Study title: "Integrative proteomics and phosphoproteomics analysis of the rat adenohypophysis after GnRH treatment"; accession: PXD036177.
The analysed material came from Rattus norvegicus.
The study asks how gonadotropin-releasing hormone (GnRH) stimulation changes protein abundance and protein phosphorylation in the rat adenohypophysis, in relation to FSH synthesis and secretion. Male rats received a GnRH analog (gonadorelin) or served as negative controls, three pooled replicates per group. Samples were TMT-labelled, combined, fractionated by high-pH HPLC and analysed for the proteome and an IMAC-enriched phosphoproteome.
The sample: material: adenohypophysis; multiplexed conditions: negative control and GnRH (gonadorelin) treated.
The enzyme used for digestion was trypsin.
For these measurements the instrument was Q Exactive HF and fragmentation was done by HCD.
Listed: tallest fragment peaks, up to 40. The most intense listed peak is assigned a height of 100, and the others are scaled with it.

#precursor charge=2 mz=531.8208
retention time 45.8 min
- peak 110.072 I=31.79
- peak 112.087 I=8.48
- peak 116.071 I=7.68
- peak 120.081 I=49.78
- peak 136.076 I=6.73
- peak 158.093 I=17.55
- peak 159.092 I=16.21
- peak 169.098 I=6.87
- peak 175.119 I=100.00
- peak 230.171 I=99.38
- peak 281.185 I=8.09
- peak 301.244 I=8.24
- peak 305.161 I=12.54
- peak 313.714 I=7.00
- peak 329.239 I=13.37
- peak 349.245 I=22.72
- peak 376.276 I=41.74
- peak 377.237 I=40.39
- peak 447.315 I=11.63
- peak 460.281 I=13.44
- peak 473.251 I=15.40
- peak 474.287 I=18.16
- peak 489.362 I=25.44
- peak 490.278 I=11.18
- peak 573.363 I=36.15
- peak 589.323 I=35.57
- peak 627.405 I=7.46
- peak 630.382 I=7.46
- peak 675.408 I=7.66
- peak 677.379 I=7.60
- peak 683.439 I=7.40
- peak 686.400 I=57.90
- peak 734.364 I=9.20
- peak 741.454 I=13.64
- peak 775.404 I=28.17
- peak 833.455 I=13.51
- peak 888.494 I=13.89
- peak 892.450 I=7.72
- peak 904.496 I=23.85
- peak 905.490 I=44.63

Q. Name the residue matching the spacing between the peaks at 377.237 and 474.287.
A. The two peaks differ by 97.050; this matches proline (P), residue mass 97.053.

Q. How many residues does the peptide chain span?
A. Peptide length = 7 residues.

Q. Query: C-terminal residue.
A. Arginine, i.e. R.

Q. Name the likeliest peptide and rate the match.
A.
  (tmt)-FPVPAFR [fairly confident, 95%]

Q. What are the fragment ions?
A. y1 = 175.119 | y4 = 490.278 | y6 = 686.400 | b1 = 377.237 | b2 = 474.287 | b3 = 573.363 | b5 = 741.454 | y1-NH3 = 158.093 | y2-NH3 = 305.161 | y4-NH3 = 473.251 | a1 = 349.245 | internal-PA = 169.098 | imm R-NH3 = 112.087 | imm F = 120.081 | cleaved tag = 230.171